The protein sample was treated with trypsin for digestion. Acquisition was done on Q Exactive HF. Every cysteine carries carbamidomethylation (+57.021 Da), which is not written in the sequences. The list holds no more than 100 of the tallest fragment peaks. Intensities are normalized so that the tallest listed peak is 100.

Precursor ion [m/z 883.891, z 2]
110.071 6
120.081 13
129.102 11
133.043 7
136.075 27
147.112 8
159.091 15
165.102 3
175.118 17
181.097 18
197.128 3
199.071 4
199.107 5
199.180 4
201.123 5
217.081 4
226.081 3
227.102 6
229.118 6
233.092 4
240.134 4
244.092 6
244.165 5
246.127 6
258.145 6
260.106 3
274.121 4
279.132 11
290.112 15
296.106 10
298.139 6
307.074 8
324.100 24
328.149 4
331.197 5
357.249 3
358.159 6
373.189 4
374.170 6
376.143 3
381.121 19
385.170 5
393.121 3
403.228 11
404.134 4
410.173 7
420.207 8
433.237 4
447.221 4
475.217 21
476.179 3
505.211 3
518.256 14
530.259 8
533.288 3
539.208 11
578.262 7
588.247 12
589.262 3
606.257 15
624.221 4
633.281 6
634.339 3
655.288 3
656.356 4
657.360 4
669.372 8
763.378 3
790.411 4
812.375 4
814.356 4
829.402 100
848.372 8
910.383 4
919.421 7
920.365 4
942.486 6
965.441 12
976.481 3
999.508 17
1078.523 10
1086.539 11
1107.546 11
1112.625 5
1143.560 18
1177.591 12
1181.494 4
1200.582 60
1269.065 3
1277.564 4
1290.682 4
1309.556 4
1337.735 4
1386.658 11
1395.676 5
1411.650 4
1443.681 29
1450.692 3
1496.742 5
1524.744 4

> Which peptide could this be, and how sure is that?
- YCGWGGSGIPVDDLDR: very strong, 99%

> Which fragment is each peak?
y1+ (175.118), y3+ (403.228), y4+ (518.256), y5+ (633.281), y7+ (829.402), y8+ (942.486), y9+ (999.508), y10+ (1086.539), y11+ (1143.560), y12+ (1200.582), y13+ (1386.658), y14+ (1443.681), b2+ (324.100), b3+ (381.121), b5+ (624.221), y7-NH3+ (812.375), b9-H2O+ (920.365), a2+ (296.106), internal-PV (197.128), internal-DL-CO (201.123), internal-DL (229.118), internal-SGI-H2O (240.134), internal-SGI (258.145), internal-CGW (404.134), internal-PVDDLD (655.288), imm C(cam) (133.043), imm Y (136.075), imm W (159.091)

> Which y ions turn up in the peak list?
y1, y3, y4, y5, y7, y8, y9, y10, y11, y12, y13 and y14.